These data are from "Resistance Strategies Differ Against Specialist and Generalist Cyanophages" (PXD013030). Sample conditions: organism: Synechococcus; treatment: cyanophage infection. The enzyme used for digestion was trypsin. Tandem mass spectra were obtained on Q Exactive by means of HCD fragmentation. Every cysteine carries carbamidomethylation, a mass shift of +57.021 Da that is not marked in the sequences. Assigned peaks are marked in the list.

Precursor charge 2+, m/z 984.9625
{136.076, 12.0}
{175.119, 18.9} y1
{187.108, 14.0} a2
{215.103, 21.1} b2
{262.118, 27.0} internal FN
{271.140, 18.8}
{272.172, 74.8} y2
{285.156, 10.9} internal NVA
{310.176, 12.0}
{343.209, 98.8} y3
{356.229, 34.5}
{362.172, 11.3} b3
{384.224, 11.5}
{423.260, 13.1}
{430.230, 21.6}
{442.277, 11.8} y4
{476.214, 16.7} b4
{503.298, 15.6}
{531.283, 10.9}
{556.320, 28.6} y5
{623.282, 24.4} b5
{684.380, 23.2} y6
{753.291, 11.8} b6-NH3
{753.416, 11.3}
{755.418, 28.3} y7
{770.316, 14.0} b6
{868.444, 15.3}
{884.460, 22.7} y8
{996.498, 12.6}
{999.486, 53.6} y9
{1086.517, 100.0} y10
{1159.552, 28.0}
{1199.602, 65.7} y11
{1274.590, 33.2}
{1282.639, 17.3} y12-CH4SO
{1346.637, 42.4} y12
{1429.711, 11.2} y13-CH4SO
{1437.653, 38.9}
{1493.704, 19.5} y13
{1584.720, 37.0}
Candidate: DVFNFM[+15.9949]LSDEAQNVAPR
Conf.: confident
Modified residues: oxidation on M6
Precursor error: +2.9 ppm
Matched intensity: 70%
Bond coverage: 15 of 16
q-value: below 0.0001
Observed mass: 1967.910 Da
Order not fixed by the main ion series: D1-V2